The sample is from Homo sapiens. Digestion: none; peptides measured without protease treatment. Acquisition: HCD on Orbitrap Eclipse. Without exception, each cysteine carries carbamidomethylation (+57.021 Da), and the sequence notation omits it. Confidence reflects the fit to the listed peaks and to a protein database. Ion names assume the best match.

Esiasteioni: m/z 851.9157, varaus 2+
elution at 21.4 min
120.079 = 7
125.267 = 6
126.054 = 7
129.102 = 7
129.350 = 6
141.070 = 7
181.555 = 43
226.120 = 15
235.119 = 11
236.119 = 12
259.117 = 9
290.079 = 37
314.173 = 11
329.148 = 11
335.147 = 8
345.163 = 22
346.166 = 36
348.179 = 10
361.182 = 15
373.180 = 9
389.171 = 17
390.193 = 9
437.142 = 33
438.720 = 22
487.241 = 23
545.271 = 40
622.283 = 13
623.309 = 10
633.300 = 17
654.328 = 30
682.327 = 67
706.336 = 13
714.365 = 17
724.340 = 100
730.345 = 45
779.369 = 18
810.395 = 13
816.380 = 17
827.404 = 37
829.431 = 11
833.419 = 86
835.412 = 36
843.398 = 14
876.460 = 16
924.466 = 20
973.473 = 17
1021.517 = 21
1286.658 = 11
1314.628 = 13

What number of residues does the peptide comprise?
It has 15 residues.

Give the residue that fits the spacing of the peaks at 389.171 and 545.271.
The gap equals 156.100 and corresponds to arginine (R), which has a residue mass of 156.101.

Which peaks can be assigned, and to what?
{"b6": 682.33, "y6": 730.35, "b5": 545.27, "y7": 827.40, "a6": 654.33, "b9^2": 487.24, "b8^2": 438.72, "y9": 1021.52, "y8": 924.47, "b7": 779.37, "b9": 973.47, "y5": 633.30, "b4": 389.17, "parent-17^2": 843.40, "b7^2": 390.19, "imm. F": 120.08}

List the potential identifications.
  GGHHRHPPPPPFQNQ 0.99

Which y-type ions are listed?
y5, y6, y7, y8 and y9.

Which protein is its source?
Proline-rich protein 4 (PRR4, Q16378), residues 77 to 91.

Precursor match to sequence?
Since the calculated m/z is 851.9191, the error works out to -4.0 ppm.

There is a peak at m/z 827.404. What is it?
The ion observed at m/z 827.404 is y7. It represents the last 7 residues (PPPFQNQ), charge 1+.